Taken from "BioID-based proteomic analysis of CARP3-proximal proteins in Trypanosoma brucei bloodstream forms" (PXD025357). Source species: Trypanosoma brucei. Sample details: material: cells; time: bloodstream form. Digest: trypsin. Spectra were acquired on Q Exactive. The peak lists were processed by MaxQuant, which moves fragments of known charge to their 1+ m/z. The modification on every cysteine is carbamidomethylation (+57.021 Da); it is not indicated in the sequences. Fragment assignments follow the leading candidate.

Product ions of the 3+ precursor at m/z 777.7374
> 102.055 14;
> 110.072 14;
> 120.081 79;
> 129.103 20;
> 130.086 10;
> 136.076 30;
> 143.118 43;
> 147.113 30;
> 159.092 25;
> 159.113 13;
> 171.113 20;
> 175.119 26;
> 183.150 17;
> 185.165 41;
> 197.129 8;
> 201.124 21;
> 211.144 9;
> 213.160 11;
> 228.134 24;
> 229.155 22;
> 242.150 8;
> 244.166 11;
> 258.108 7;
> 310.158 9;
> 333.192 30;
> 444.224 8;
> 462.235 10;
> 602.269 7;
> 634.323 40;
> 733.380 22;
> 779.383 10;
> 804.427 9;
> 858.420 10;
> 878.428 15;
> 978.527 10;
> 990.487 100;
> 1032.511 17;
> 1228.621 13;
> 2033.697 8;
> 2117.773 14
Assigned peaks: 147.113 (y1) | 333.192 (y2) | 462.235 (y3) | 634.323 (y5) | 804.427 (y7) | 990.487 (y9) | 171.113 (b2) | 228.134 (b3) | 129.103 (y1-H2O) | 130.086 (y1-NH3) | 444.224 (y3-H2O) | 143.118 (a2) | 201.124 (internal-SL) | 242.150 (internal-LQ) | 258.108 (internal-GEA) | 102.055 (imm E) | 110.072 (imm H) | 136.076 (imm Y) | 159.092 (imm W)
Proposed sequence: GIGASLQHYTSLIGEAVTAEWK
Assignment confidence: 0.90
Elemental formula: C105H163N27O33; Calculated mass: 2330.1907 Da; Precursor mass error: -0.1 ppm; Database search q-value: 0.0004